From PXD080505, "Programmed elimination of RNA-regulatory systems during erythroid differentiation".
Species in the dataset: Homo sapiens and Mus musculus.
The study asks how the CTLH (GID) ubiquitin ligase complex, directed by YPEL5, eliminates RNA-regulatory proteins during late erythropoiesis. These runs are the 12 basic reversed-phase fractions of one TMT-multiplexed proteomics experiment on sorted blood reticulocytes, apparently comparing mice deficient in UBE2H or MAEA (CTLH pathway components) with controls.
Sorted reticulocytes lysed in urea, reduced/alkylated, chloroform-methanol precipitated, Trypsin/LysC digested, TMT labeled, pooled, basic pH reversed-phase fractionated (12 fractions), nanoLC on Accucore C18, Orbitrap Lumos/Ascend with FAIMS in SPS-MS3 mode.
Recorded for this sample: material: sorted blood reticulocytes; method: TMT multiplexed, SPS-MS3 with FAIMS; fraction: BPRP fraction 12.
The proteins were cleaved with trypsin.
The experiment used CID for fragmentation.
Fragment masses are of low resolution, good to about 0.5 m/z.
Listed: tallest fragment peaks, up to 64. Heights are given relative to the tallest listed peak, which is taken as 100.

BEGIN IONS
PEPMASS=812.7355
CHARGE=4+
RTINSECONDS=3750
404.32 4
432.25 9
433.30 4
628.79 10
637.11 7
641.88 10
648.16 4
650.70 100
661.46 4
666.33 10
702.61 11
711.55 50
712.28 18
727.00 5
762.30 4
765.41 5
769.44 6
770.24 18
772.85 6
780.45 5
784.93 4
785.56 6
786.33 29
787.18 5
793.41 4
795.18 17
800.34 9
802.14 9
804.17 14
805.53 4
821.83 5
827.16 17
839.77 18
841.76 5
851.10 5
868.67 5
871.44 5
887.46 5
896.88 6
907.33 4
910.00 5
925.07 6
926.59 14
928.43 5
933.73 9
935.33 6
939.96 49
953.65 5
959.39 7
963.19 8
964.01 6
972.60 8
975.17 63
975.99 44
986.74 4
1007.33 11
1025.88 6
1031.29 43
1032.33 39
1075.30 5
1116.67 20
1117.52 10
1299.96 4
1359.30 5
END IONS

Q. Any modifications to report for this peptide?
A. Yes, the following: a TMT 6/10/11-plex tag on the N-terminus, a TMT 6/10/11-plex tag on K9 and a TMT 6/10/11-plex tag on K15.

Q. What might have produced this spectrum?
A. [+229.1629]-MAPGALTAK[+229.1629]PPLAPK[+229.1629]PGTTVASGVTAR (near certain)

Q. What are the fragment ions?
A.
mz,ion
661.46,y7
1116.67,y12
786.33,y14^2
926.59,y17^2
975.17,y18^2
827.16,y21^3
939.96,y25^3
432.25,b2
871.44,b7
1299.96,b9
804.17,b12^2
839.77,b13^2
711.55,b15^3
933.73,y25-18^3
795.18,b12-18^2
404.32,a2
650.70,y18^3 or b9^2
1117.52,y12 isotope